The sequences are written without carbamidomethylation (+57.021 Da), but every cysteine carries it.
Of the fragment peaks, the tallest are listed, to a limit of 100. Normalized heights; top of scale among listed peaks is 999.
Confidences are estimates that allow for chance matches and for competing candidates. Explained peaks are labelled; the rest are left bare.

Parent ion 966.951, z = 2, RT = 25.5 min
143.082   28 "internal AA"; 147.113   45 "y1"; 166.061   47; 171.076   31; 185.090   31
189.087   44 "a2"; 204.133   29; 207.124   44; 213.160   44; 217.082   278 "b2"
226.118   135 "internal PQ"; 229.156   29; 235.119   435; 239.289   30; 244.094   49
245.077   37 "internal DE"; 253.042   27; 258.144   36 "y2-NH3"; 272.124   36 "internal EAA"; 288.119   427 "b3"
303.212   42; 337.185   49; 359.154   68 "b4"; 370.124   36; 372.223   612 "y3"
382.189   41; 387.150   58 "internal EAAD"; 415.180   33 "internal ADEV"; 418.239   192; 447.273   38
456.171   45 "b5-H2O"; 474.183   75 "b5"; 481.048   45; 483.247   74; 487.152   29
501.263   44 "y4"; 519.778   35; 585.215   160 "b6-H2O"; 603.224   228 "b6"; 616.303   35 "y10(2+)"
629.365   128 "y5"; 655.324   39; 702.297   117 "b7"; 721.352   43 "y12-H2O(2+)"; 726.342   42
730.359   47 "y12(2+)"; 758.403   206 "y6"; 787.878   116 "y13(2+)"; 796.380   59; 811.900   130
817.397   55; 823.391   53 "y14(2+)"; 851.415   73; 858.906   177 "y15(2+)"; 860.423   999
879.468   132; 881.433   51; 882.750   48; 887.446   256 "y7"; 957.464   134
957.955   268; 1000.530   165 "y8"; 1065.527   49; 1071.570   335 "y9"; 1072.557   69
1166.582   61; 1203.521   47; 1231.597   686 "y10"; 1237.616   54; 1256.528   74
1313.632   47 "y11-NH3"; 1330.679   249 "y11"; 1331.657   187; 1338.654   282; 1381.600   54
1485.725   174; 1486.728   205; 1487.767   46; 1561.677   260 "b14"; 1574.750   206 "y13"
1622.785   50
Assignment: SEAADEVCALEEKEPQK - 99%
Modified residues: only the fixed ones
Share of listed intensity explained: 54%
Bonds covered: 14 of 16
Protein: Ran-binding protein 3 (RANBP3, Q9H6Z4)

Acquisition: Derived from Homo sapiens. Recorded for this sample: run type: fraction series; strain: Hep3B; material: cells; health: hepatocellular carcinoma; method: Q Exactive, data-dependent LC-MS/MS; fraction: fraction 13. Fragmentation technique: HCD.